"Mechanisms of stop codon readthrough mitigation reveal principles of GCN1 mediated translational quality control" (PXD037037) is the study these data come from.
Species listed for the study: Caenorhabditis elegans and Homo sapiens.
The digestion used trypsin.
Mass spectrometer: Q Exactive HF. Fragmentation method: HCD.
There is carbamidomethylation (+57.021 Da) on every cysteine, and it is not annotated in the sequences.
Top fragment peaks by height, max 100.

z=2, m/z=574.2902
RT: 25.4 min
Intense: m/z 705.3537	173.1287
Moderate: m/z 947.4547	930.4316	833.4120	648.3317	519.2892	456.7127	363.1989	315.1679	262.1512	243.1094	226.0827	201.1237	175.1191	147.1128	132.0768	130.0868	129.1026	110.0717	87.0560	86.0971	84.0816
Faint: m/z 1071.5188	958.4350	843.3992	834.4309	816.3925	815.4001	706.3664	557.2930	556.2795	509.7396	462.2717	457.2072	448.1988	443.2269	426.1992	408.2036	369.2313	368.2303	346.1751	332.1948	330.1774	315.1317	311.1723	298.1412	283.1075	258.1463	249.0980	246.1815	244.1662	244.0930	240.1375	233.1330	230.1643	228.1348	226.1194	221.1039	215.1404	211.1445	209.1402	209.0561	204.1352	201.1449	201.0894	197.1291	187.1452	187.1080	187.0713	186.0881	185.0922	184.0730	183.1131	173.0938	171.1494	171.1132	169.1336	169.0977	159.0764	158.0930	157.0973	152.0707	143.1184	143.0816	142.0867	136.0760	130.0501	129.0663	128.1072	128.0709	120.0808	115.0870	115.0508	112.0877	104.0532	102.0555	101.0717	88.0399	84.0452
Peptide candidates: {"SLNQGEGVTSR": 0.99}
Modified residues: none | Chemical formula: C45H78N16O19 | Error: +2.6 ppm | Matched intensity: 66% | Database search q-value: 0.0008 | Protein: C-CAP/cofactor C-like domain-containing protein (cas-1, Q95YA9) | Location: 984-994 | Measured neutral mass: 1146.566 Da | Peptide ends: one end was not made by the enzyme | Residues the ladder does not order: S1-L2
Peak identities:
| m/z | ion |
|---|---|
| 84.0452 | E-18 immonium |
| 86.0971 | L/I immonium |
| 87.0560 | N immonium |
| 101.0717 | Q immonium |
| 102.0555 | E immonium |
| 112.0877 | R-17 immonium |
| 129.1026 | internal GV-28 |
| 157.0973 | internal GV |
| 158.0930 | y1-17 |
| 159.0764 | internal GE-28 |
| 173.1287 | a2 |
| 175.1191 | y1 |
| 183.1131 | b2-18 |
| 186.0881 | internal QG |
| 187.0713 | internal GE |
| 201.1237 | b2 |
| 226.0827 | internal GEG-18 |
| 228.1348 | internal LN |
| 243.1094 | internal NQ |
| 244.0930 | internal GEG |
| 258.1463 | internal GVT |
| 262.1512 | y2 |
| 298.1412 | b3-17 |
| 315.1317 | internal QGE |
| 315.1679 | b3 |
| 346.1751 | y3-17 |
| 363.1989 | y3 |
| 408.2036 | y8-18^2 |
| 426.1992 | b4-17 |
| 443.2269 | b4 |
| 462.2717 | y4 |
| 519.2892 | y5 |
| 648.3317 | y6 |
| 705.3537 | y7 |
| 815.4001 | y8-18 |
| 816.3925 | y8-17 |
| 833.4120 | y8 |
| 930.4316 | y9-17 |
| 947.4547 | y9 |